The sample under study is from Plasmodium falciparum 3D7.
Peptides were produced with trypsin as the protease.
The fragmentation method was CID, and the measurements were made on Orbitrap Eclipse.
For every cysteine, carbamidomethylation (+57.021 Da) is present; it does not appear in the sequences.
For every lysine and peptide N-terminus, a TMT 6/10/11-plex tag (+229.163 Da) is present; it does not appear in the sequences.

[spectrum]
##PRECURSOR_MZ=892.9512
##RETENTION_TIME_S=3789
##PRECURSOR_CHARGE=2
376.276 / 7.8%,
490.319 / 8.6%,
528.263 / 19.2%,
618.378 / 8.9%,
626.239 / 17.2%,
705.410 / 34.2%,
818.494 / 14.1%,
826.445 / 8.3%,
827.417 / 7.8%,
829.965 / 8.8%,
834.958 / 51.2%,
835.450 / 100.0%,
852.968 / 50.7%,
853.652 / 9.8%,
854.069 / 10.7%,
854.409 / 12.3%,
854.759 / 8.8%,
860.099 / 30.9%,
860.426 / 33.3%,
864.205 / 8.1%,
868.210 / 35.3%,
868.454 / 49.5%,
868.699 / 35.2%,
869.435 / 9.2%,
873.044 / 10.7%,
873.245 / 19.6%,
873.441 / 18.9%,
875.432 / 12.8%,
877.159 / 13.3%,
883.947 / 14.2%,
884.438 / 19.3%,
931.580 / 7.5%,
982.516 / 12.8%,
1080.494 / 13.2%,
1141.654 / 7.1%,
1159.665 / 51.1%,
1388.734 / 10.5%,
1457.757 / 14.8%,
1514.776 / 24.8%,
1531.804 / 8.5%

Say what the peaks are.
ion	m/z
y1	376.276
y2	490.319
y3	618.378
y4	705.410
y5	818.494
y6	931.580
y8	1159.665
y10	1388.734
b3	626.239
b7	1080.494
y8-H2O	1141.654
b3-H3PO4	528.263
b6-H3PO4	869.435
b7-H3PO4	982.516
prec-H2O^2	883.947
prec-NH3^2	884.438

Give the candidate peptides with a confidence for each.
S(ph)NDNNLLSQNK, confident

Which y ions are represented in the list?
y1, y2, y3, y4, y5, y6, y8 and y10.

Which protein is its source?
GYF domain-containing protein, putative (PF3D7_1312100, Q8IEK0), residues 256 to 266.

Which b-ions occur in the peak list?
b3 and b7.